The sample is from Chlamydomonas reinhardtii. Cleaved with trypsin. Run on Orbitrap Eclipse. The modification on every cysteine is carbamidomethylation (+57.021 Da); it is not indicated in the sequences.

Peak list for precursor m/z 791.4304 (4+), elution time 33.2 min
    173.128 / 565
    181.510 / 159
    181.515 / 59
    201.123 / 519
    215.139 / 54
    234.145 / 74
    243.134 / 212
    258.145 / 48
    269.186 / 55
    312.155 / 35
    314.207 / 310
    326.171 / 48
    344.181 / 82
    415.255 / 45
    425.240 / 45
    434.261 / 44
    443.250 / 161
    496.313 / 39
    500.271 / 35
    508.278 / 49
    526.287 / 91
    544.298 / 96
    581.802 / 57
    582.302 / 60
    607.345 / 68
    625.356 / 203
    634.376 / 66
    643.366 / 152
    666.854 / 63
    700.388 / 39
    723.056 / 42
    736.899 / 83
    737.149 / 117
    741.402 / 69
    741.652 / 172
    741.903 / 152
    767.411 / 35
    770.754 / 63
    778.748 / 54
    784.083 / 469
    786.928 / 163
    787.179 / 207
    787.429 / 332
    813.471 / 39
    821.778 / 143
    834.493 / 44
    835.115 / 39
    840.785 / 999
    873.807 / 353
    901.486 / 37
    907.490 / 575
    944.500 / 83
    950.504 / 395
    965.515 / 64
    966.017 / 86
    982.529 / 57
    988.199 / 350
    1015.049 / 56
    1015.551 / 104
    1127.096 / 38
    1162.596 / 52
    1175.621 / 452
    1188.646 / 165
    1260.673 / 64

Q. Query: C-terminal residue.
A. That is lysine (K).

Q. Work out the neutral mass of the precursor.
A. 3161.692 Da, calculated as (m/z − 1.00728) × 4.

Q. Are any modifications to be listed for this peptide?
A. Negative.

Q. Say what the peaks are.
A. 840.785 [y23(3+)], 907.490 [y25(3+)], 173.128 [a2], 201.123 [b2], 784.083 [y21(3+)], 1175.621 [y21(2+)], 950.504 [y26(3+)], 873.807 [y24(3+)], 988.199 [y27(3+)], 787.429 [p-17(4+)+i], 314.207 [b3], 243.134 [int(LE)], 787.179 [p-17(4+)], 625.356 [b6-18], 741.652 [y27(4+)+i], 1188.646 [y11], 786.928 [p-18(4+)], 443.250 [b4], 741.903 [y27(4+)+2i], 643.366 [b6], 821.778 [y22(3+)], 1015.551 [y18(2+)+i], 544.298 [b5], 526.287 [b5-18], 966.017 [y17(2+)+i], 344.181 [int(LET)], 234.145 [y2], 741.402 [y27(4+)], 634.376 [y6], 965.515 [y17(2+)], 1260.673 [y23(2+)], 1015.049 [y18(2+)], 215.139 [int(TI)], 326.171 [int(LET-18)], 258.145 [int(TVG)], 415.255 [a4], 425.240 [b4-18], 434.261 [y4], 834.493 [y8], 700.388 [b7], 813.471 [b8], 1127.096 [y20(2+)], 901.486 [y16(2+)]

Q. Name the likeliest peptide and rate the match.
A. SLLETVGLPSHVQTIRQDPEQSLSLSISK (99%)